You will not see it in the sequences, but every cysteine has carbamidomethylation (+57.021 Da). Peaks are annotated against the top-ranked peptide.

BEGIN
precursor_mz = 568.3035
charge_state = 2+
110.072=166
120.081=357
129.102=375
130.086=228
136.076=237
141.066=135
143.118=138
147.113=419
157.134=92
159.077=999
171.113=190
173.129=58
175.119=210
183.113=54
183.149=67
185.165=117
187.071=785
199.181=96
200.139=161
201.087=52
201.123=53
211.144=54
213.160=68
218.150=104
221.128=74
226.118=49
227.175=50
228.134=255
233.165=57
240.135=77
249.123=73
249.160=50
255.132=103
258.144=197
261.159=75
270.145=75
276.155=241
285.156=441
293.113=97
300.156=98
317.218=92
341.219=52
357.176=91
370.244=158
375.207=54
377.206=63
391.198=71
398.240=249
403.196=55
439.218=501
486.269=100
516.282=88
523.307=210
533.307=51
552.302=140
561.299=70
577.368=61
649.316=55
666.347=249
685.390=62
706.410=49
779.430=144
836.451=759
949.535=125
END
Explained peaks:
* 129.10 = y1-H2O
* 130.09 = y1-NH3
* 136.08 = imm(Y)
* 143.12 = internal LG-CO
* 147.11 = y1
* 159.08 = a2
* 171.11 = internal LG
* 187.07 = b2
* 200.14 = internal LN-CO
* 228.13 = internal LN
* 258.14 = y2-H2O
* 276.16 = y2
* 285.16 = internal GLN
* 293.11 = internal YE
* 300.16 = b3
* 341.22 = internal LNI
* 357.18 = b4
* 391.20 = internal NIY
* 398.24 = internal LGLN
* 439.22 = y3
* 552.30 = y4
* 649.32 = y5-NH3
* 666.35 = y5
* 779.43 = y6
* 836.45 = y7
* 949.54 = y8
Ranking: {"DALGLNIYEK": 0.99}
Elemental formula: C51H82N12O17
Precursor mass error: +0.3 ppm
Cleavages seen: 8 of 9
Observed mass: 1134.592 Da
Cleavage: one end was not made by the enzyme

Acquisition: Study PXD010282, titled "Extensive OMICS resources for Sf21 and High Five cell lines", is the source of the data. Species listed for the study: Spodoptera frugiperda and Trichoplusia ni. Sample conditions: strain: Sf21; material: cells; extract: tryptic peptides, high pH reversed-phase prefractionated; method: MaxQuant Andromeda peak list, HCD FTMS. For digestion, trypsin was used. Processing: isotope clusters collapsed and converted to charge 1; other peaks left as measured.